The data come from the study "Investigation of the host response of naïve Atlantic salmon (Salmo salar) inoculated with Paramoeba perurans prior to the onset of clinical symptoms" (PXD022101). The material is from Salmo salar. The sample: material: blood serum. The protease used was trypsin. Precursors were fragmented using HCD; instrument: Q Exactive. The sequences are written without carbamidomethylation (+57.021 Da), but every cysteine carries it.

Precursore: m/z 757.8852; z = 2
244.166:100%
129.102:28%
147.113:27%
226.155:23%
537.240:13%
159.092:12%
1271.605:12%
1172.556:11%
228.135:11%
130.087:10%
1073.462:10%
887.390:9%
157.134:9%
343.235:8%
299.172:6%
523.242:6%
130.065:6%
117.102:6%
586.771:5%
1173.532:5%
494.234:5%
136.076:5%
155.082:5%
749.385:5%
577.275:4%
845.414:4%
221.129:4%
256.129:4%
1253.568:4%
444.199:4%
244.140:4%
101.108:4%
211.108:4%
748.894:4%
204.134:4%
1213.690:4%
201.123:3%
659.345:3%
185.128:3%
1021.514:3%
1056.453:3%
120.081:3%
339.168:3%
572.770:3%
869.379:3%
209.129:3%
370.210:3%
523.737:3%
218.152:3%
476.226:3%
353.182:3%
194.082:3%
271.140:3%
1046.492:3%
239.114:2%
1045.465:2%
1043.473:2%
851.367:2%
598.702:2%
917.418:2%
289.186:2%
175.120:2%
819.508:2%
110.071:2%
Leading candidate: PGTTHTYEWVVPK [0.99]
Formula: C71H103N17O20 | Precursor error: -0.4 ppm | Explained intensity: 69% | Protein match: ferroxidase (cp, A0A1S3KL83) | Species: Salmo salar | Measured neutral mass: 1513.756 Da
Assigned peaks:
  101.108 immonium K
  110.071 immonium H
  129.102 y1-H2O
  130.087 y1-NH3
  136.076 immonium Y
  147.113 y1
  155.082 b2
  159.092 immonium W
  226.155 y2-H2O
  228.135 a3
  239.114 internal TH
  244.166 y2
  256.129 b3
  339.168 b4-H2O
  343.235 y3
  370.210 y6-H2O++
  444.199 b8++
  476.226 b5-H2O
  494.234 b5
  537.240 b9++
  577.275 b6-H2O
  586.771 b10++
  869.379 b8-H2O
  887.390 b8
  1073.462 b9
  1271.605 b11